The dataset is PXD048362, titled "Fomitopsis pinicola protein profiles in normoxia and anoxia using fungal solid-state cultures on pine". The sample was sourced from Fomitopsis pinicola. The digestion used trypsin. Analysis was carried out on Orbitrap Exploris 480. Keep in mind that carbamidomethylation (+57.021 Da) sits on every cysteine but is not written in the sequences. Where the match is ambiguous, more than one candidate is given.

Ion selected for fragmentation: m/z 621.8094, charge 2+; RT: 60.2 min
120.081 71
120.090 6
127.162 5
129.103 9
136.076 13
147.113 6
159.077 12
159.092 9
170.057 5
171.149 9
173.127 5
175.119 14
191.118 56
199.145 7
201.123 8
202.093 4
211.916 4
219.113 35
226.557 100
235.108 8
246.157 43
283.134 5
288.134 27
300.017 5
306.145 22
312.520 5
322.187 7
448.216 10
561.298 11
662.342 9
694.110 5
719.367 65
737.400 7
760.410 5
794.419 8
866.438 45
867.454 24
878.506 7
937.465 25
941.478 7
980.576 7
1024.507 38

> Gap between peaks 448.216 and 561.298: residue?
The gap comes to 113.082. The residue that fits is leucine or isoleucine (L/I), residue mass 113.084.

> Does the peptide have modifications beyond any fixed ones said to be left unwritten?
No modification to report.

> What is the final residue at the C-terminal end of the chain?
Arginine, written R.

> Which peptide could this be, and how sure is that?
1) AFSAFGTLSDAR 99%

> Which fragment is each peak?
* 120.081 = imm. F
* 159.077 = internal-SA
* 173.127 = internal-LS-CO
* 175.119 = y1
* 191.118 = a2
* 201.123 = internal-LS
* 219.113 = b2
* 235.108 = internal-FS
* 246.157 = y2
* 288.134 = b3-H2O
* 306.145 = b3
* 448.216 = y4
* 561.298 = y5
* 662.342 = y6
* 719.367 = y7
* 866.438 = y8
* 1024.507 = y10

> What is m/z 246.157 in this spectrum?
m/z 246.157 corresponds to y2, i.e. the last 2 residues (AR), charge 1+.

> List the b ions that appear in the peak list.
b2 and b3.